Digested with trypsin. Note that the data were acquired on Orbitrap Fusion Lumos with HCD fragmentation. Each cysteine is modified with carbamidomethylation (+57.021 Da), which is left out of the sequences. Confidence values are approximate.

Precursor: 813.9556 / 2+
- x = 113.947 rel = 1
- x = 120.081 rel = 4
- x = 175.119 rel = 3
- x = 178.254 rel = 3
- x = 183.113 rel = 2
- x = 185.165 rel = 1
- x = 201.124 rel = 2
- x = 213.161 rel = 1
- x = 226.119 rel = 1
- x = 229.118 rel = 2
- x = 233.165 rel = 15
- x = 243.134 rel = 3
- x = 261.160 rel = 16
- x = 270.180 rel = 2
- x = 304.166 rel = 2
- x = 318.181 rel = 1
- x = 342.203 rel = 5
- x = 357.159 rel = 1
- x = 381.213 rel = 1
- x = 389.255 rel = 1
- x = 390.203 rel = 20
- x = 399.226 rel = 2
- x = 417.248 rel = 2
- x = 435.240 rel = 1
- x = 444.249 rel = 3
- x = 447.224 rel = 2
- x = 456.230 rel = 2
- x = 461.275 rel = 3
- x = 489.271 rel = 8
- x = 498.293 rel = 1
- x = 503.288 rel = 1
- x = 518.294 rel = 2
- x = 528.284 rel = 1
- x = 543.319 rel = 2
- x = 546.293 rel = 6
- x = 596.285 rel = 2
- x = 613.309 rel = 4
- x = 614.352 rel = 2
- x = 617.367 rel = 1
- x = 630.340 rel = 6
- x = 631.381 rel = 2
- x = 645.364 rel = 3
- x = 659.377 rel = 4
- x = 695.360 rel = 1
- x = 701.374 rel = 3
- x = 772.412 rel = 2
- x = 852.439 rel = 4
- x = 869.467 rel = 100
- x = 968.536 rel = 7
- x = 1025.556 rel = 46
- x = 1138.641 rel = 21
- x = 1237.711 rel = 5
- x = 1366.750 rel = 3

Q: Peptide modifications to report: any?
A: Nope.

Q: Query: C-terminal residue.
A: Residue: arginine (R).

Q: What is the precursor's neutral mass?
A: Take the m/z, subtract 1.00728, multiply what remains by 2, and you get 1625.897 Da.

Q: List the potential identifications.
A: FLEVIGVPAAPQMVR
Estimated probability: 0.99

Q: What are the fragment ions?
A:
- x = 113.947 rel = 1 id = ?
- x = 120.081 rel = 4 id = imm F
- x = 175.119 rel = 3 id = y1
- x = 178.254 rel = 3 id = ?
- x = 183.113 rel = 2 id = ?
- x = 185.165 rel = 1 id = internal-VI-CO
- x = 201.124 rel = 2 id = internal-EV-CO
- x = 213.161 rel = 1 id = internal-VI
- x = 226.119 rel = 1 id = internal-PQ
- x = 229.118 rel = 2 id = internal-EV
- x = 233.165 rel = 15 id = a2
- x = 243.134 rel = 3 id = internal-LE
- x = 261.160 rel = 16 id = b2
- x = 270.180 rel = 2 id = internal-VIG
- x = 304.166 rel = 2 id = ?
- x = 318.181 rel = 1 id = ?
- x = 342.203 rel = 5 id = internal-LEV
- x = 357.159 rel = 1 id = internal-PQM
- x = 381.213 rel = 1 id = ?
- x = 389.255 rel = 1 id = ?
- x = 390.203 rel = 20 id = b3
- x = 399.226 rel = 2 id = internal-EVIG
- x = 417.248 rel = 2 id = ?
- x = 435.240 rel = 1 id = y8^2
- x = 444.249 rel = 3 id = ?
- x = 447.224 rel = 2 id = ?
- x = 456.230 rel = 2 id = internal-PQMV
- x = 461.275 rel = 3 id = a4
- x = 489.271 rel = 8 id = b4
- x = 498.293 rel = 1 id = ?
- x = 503.288 rel = 1 id = ?
- x = 518.294 rel = 2 id = ?
- x = 528.284 rel = 1 id = ?
- x = 543.319 rel = 2 id = ?
- x = 546.293 rel = 6 id = ?
- x = 596.285 rel = 2 id = internal-PAAPQM
- x = 613.309 rel = 4 id = y5-NH3
- x = 614.352 rel = 2 id = ?
- x = 617.367 rel = 1 id = ?
- x = 630.340 rel = 6 id = y5
- x = 631.381 rel = 2 id = a6
- x = 645.364 rel = 3 id = ?
- x = 659.377 rel = 4 id = b6
- x = 695.360 rel = 1 id = ?
- x = 701.374 rel = 3 id = y6
- x = 772.412 rel = 2 id = y7
- x = 852.439 rel = 4 id = y8-NH3
- x = 869.467 rel = 100 id = y8
- x = 968.536 rel = 7 id = y9
- x = 1025.556 rel = 46 id = y10
- x = 1138.641 rel = 21 id = y11
- x = 1237.711 rel = 5 id = y12
- x = 1366.750 rel = 3 id = y13

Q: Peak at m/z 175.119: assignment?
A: m/z 175.119 is due to y1, that is, the last residue (R), charge 1+.

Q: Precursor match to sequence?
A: Theory gives m/z 813.9554; the error is then +0.2 ppm.